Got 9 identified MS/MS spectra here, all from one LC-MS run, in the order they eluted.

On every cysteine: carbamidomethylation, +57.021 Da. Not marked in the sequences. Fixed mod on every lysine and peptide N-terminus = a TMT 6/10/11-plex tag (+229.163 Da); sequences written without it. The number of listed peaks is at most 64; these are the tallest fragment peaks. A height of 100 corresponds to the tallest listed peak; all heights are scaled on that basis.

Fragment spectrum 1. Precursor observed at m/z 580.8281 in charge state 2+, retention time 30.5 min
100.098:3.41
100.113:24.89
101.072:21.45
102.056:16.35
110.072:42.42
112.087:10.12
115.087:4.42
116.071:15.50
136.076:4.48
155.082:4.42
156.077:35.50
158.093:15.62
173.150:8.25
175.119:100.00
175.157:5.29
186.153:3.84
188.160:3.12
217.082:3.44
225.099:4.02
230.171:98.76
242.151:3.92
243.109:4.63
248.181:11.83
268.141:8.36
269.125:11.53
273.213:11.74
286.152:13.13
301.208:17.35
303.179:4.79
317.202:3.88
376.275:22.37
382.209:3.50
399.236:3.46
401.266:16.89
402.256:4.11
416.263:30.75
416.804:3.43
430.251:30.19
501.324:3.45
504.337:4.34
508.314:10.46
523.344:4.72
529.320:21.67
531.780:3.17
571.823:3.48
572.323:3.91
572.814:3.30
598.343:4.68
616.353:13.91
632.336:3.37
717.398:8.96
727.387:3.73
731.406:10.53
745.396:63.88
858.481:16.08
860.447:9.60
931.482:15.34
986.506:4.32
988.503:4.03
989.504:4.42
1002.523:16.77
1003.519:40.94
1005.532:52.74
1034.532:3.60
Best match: AEVSELQR [0.99]
Molecular formula: C46[13C]4H86N13[15N]O17
Monoisotopic mass: 1159.6400 Da
Precursor mass error: +1.4 ppm
Fragment annotation:
- immonium Q, 101.072
- immonium E, 102.056
- immonium R-NH3, 112.087
- y1-NH3, 158.093
- y1, 175.119
- int SE, 217.082
- intact tag, 230.171
- int LQ, 242.151
- a1, 273.213
- y2-NH3, 286.152
- b1, 301.208
- y2, 303.179
- y3-NH3, 399.236
- a2, 402.256
- y3, 416.263
- b2, 430.251
- a3, 501.324
- b3, 529.320
- precursor-H2O++, 571.823
- precursor-H2O++ isotope, 572.323
- b4-H2O, 598.343
- b4, 616.353
- y5, 632.336
- a5, 717.398
- b5-H2O, 727.387
- y6, 731.406
- b5, 745.396
- b6, 858.481
- y7, 860.447

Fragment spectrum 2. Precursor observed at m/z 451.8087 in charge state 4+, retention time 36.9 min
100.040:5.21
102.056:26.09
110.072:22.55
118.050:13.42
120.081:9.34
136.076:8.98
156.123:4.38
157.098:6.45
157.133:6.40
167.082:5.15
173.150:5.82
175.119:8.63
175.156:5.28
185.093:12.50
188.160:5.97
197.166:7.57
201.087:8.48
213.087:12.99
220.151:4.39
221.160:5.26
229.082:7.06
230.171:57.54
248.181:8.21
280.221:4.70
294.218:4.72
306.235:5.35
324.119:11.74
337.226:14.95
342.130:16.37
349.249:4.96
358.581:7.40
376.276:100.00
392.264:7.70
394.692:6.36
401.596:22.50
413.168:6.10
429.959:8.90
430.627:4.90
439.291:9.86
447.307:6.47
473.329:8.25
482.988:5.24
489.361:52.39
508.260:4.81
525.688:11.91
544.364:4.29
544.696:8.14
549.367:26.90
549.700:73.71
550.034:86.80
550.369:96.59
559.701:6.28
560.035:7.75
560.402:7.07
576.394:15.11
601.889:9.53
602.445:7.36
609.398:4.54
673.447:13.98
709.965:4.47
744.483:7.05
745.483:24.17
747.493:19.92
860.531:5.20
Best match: KKEELLK [0.90]
Molecular formula: C72[13C]16H154N14[15N]4O20
Monoisotopic mass: 1803.2005 Da
Precursor mass error: +2.9 ppm
Fragment annotation:
- immonium E, 102.056
- intact tag, 230.171
- b1++, 294.218
- b3+++, 358.581
- y1, 376.276
- b4+++, 401.596
- b5+++, 439.291
- precursor-H2O++++, 447.307
- y2, 489.361
- b4++, 601.889
- y3, 602.445
- y6++, 609.398
- y5, 860.531

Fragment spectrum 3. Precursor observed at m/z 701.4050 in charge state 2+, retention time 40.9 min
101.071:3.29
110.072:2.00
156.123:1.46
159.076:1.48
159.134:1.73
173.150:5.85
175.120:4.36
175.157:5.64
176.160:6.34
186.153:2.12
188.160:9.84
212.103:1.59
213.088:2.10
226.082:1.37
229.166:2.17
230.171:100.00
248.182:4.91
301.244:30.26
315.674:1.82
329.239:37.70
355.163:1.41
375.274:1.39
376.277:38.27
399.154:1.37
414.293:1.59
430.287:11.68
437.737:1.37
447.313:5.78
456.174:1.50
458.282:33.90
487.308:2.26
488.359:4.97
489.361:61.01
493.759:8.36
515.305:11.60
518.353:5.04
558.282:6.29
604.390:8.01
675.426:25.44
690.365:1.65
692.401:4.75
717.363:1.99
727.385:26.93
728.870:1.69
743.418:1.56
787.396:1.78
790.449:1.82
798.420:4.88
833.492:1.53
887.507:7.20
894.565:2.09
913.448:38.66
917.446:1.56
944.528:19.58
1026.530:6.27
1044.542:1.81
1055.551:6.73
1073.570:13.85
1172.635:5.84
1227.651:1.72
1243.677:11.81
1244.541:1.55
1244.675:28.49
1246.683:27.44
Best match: VEGPDADIK [0.99]
Molecular formula: C56[13C]8H106N12[15N]2O20
Monoisotopic mass: 1400.7917 Da
Precursor mass error: +2.7 ppm
Fragment annotation:
- int PD, 213.088
- intact tag, 230.171
- a1, 301.244
- b1, 329.239
- y1, 376.277
- int EGPD, 399.154
- a2, 430.287
- b2, 458.282
- a3, 487.308
- y2, 489.361
- b3, 515.305
- y3, 604.390
- y4, 675.426
- precursor-H2O++, 692.401
- b5, 727.385
- y5, 790.449
- b6, 798.420
- y6, 887.507
- b7, 913.448
- y7, 944.528
- b8, 1026.530
- y8-H2O, 1055.551
- y8, 1073.570

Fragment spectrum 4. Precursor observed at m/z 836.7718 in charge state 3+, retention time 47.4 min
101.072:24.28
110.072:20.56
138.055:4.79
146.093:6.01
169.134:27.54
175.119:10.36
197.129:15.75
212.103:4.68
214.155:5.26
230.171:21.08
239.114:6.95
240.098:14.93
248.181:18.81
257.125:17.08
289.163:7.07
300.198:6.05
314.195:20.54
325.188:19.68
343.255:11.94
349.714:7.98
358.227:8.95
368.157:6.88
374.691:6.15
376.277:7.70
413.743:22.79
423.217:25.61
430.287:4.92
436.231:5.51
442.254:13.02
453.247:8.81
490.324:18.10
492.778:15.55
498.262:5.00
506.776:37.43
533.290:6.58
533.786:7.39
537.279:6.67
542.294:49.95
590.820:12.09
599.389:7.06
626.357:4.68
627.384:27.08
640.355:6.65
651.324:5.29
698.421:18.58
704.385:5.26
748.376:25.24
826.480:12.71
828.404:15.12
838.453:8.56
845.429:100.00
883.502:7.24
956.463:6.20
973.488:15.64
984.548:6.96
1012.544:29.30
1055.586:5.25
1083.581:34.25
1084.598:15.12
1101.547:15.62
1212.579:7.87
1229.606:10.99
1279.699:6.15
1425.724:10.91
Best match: LFHAQGEAPVQQQPPNTFNR [0.99]
Molecular formula: C109[13C]4H171N32[15N]O32
Monoisotopic mass: 2507.2872 Da
Precursor mass error: +2.5 ppm
Fragment annotation:
- immonium Q, 101.072
- immonium H, 110.072
- int PV-CO, 169.134
- y1, 175.119
- int PV, 197.129
- int PN, 212.103
- intact tag, 230.171
- int QQ, 257.125
- y2, 289.163
- b3++, 314.195
- int PVQ, 325.188
- b1, 343.255
- b4++, 349.714
- y6++, 374.691
- b5++, 413.743
- y7++, 423.217
- y3, 436.231
- b6++, 442.254
- int PVQQ, 453.247
- b2, 490.324
- b7-NH3++, 498.262
- b7++, 506.776
- b8-H2O++, 533.290
- b8-NH3++, 533.786
- y4, 537.279
- b8++, 542.294
- b9++, 590.820
- a3, 599.389
- b3, 627.384
- b10++, 640.355
- y5, 651.324
- b4, 698.421
- b11++, 704.385
- y6, 748.376
- b5, 826.480
- y7-NH3, 828.404
- y7, 845.429
- b6, 883.502
- y8-NH3, 956.463
- y8, 973.488
- a7, 984.548
- b7, 1012.544
- a8, 1055.586
- b8, 1083.581
- y9, 1101.547
- y10-NH3, 1212.579
- y10, 1229.606
- b10, 1279.699
- y12, 1425.724

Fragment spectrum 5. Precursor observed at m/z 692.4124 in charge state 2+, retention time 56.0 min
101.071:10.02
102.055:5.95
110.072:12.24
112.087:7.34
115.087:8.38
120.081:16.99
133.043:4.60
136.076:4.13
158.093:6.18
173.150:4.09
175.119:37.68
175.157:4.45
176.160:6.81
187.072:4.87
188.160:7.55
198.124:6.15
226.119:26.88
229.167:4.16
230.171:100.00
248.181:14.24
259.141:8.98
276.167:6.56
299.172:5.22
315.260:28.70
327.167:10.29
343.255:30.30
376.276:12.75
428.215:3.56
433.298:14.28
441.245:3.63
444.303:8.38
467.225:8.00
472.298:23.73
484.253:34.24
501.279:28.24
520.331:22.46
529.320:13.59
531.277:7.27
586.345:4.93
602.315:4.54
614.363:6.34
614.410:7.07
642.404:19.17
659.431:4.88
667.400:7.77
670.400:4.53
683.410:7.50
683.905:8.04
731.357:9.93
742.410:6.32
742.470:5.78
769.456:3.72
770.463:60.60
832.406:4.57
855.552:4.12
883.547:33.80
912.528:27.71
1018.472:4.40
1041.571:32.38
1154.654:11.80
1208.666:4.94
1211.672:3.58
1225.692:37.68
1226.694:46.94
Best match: IEGLQIPQTR [0.99]
Molecular formula: C58[13C]4H107N16[15N]O18
Monoisotopic mass: 1382.8085 Da
Precursor mass error: +1.3 ppm
Fragment annotation:
- immonium Q, 101.071
- immonium E, 102.055
- immonium R-NH3, 112.087
- y1-NH3, 158.093
- y1, 175.119
- int EG, 187.072
- int PQ-CO, 198.124
- int PQ, 226.119
- intact tag, 230.171
- y2-NH3, 259.141
- y2, 276.167
- y5-NH3++, 299.172
- a1, 315.260
- int PQT, 327.167
- b1, 343.255
- int EGLQ, 428.215
- a2, 444.303
- b2, 472.298
- y4-NH3, 484.253
- y4, 501.279
- b3, 529.320
- y5, 614.363
- a4, 614.410
- b4, 642.404
- precursor-H2O++, 683.410
- precursor-NH3++, 683.905
- a5, 742.470
- b5, 770.463
- a6, 855.552
- b6, 883.547
- y8, 912.528
- y9, 1041.571

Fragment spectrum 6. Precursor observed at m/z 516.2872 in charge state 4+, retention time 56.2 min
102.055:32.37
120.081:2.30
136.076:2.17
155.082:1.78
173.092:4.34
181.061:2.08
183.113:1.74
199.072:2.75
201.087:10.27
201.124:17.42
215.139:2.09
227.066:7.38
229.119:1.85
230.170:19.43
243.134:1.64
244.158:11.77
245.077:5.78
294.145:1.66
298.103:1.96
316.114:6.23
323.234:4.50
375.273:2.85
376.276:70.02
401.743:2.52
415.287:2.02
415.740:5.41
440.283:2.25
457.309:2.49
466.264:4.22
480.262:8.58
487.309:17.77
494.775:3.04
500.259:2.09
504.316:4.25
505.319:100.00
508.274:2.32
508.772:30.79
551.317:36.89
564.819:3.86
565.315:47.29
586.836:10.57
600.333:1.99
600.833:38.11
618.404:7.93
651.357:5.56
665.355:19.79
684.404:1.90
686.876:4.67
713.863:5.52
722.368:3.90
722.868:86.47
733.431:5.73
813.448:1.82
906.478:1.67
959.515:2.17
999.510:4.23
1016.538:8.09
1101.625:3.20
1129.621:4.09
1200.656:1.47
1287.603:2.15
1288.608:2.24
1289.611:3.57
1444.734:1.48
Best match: ARPFEEGLAEDIEK [0.99]
Molecular formula: C86[13C]8H150N20[15N]2O29
Monoisotopic mass: 2061.1148 Da
Precursor mass error: +2.4 ppm
Fragment annotation:
- immonium E, 102.055
- immonium F, 120.081
- int AE-CO, 173.092
- int AE, 201.087
- int DI-CO, 201.124
- int IE-CO, 215.139
- int ED-H2O, 227.066
- int DI, 229.119
- intact tag, 230.170
- int IE, 243.134
- y2-H2O++, 244.158
- int ED, 245.077
- int EEG-H2O, 298.103
- int EEG, 316.114
- y1, 376.276
- b5++, 415.740
- b2-NH3, 440.283
- b2, 457.309
- b6++, 480.262
- y2-H2O, 487.309
- b7-NH3++, 500.259
- y2, 505.319
- b7++, 508.772
- b8++, 565.315
- b9++, 600.833
- y3, 618.404
- b10++, 665.355
- b4-NH3, 684.404
- b11-H2O++, 713.863
- b11++, 722.868
- y4, 733.431
- b5-NH3, 813.448
- b6, 959.515
- b7-NH3, 999.510
- b7, 1016.538
- a8, 1101.625
- b8, 1129.621
- b9, 1200.656
- b11, 1444.734

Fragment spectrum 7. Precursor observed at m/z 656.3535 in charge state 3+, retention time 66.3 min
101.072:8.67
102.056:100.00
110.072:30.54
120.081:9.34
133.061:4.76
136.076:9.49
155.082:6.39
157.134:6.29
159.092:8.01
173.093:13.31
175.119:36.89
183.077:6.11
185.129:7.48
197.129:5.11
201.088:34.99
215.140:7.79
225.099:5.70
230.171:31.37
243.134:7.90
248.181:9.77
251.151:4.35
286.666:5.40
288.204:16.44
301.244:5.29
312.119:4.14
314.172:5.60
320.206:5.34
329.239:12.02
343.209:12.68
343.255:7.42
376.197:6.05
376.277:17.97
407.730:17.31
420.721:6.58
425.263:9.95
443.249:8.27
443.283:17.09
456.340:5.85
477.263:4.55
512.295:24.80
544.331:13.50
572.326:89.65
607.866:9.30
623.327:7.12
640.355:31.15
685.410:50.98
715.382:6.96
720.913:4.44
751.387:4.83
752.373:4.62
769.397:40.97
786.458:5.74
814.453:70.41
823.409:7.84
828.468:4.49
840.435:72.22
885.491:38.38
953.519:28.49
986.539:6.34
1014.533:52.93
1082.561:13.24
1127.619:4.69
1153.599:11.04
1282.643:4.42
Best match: VNELEAELAEQSHLR [0.99]
Molecular formula: C81[13C]4H140N23[15N]O29
Monoisotopic mass: 1966.0323 Da
Precursor mass error: +3.3 ppm
Fragment annotation:
- immonium Q, 101.072
- immonium E, 102.056
- immonium H, 110.072
- int LA-CO, 157.134
- int EA-CO, 173.093
- y1, 175.119
- int EA-H2O, 183.077
- int LA, 185.129
- int EA, 201.088
- int EL-CO, 215.140
- int SH, 225.099
- intact tag, 230.171
- int EL, 243.134
- int HL, 251.151
- y2, 288.204
- a1, 301.244
- int LEA, 314.172
- b1, 329.239
- y6-H2O++, 376.197
- y7++, 420.721
- y3, 425.263
- b2, 443.283
- y8++, 477.263
- y4, 512.295
- a3, 544.331
- b3, 572.326
- y5-NH3, 623.327
- y5, 640.355
- b4, 685.410
- y6-H2O, 751.387
- y6-NH3, 752.373
- y6, 769.397
- a5, 786.458
- b5, 814.453
- y7-NH3, 823.409
- y7, 840.435
- b6, 885.491
- y8, 953.519
- a7, 986.539
- b7, 1014.533
- y9, 1082.561
- b8, 1127.619
- y10, 1153.599
- y11, 1282.643

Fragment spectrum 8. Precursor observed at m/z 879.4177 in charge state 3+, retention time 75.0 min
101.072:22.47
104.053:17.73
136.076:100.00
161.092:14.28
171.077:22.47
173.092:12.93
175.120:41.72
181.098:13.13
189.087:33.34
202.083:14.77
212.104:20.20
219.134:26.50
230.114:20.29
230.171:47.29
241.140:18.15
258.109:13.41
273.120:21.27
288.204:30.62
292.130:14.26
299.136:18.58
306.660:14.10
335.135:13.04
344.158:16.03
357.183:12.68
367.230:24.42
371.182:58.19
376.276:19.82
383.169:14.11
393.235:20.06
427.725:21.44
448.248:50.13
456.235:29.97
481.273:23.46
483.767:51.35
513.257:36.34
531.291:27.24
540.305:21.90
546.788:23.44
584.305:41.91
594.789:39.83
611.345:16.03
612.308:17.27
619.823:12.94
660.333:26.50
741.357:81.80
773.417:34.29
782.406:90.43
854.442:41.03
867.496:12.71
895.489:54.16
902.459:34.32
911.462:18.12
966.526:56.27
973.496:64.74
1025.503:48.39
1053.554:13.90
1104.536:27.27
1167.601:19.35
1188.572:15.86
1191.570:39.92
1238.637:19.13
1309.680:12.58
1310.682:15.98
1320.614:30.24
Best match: HNMEIGNYQESMAELENELR [0.99]
Molecular formula: C107[13C]4H175N30[15N]O39S2
Monoisotopic mass: 2635.2209 Da
Precursor mass error: +3.9 ppm
Fragment annotation:
- immonium Q, 101.072
- immonium M, 104.053
- immonium Y, 136.076
- y1, 175.120
- int QE-CO, 230.114
- intact tag, 230.171
- b2++, 241.140
- int QE, 258.109
- y2, 288.204
- int YQ, 292.130
- b3++, 306.660
- int GNY, 335.135
- b1, 367.230
- b4++, 371.182
- b5++, 427.725
- b6++, 456.235
- b2, 481.273
- b7++, 513.257
- y4, 531.291
- b8++, 594.789
- b3, 612.308
- y5, 660.333
- b4, 741.357
- y6, 773.417
- b5, 854.442
- y7, 902.459
- b6, 911.462
- y8, 973.496
- b7, 1025.503
- y9, 1104.536
- b8, 1188.572
- y10, 1191.570
- y11, 1320.614

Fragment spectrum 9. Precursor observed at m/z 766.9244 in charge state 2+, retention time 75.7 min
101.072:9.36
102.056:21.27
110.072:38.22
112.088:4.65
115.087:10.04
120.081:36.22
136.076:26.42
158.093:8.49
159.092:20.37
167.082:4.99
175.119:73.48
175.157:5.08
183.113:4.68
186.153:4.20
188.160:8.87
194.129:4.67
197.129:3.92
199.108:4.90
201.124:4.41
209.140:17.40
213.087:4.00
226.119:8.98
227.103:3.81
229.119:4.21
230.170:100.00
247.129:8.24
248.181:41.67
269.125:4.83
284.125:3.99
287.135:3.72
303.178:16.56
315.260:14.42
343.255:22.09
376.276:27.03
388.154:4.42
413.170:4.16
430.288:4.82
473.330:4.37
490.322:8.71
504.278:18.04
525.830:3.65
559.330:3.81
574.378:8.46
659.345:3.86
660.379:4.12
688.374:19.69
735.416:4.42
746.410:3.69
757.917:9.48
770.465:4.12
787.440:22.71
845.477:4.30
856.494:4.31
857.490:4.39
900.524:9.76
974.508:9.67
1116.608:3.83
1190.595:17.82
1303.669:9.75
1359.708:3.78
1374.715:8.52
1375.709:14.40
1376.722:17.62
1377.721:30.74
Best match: LSEEVLESLER [0.99]
Molecular formula: C63[13C]4H114N15[15N]O24
Monoisotopic mass: 1531.8296 Da
Precursor mass error: +3.0 ppm
Fragment annotation:
- immonium E, 102.056
- immonium R-NH3, 112.088
- y1-NH3, 158.093
- y1, 175.119
- intact tag, 230.170
- y2-NH3, 287.135
- a1, 315.260
- b1, 343.255
- b2, 430.288
- y4, 504.278
- b3, 559.330
- a4, 660.379
- b4, 688.374
- y6, 746.410
- precursor-H2O++, 757.917
- b5, 787.440
- y7, 845.477
- b6, 900.524
- y8, 974.508
- b8, 1116.608
- y10, 1190.595

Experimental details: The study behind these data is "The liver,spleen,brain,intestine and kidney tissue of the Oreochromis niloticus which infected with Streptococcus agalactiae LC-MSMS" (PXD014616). The sample analysed here came from Oreochromis niloticus niloticus. Nile tilapia were infected with a virulent Streptococcus agalactiae strain (HN016) or its attenuated passage-derived strain (YM001), alongside uninfected controls, to study how the pathogen causes acute meningitis. Host tissues were analysed by TMT-labelled quantitative proteomics with high-pH peptide fractionation. Sample conditions: fraction: 5. The proteins were cleaved with trypsin. The fragmentation method was HCD, and the measurements were made on Q Exactive.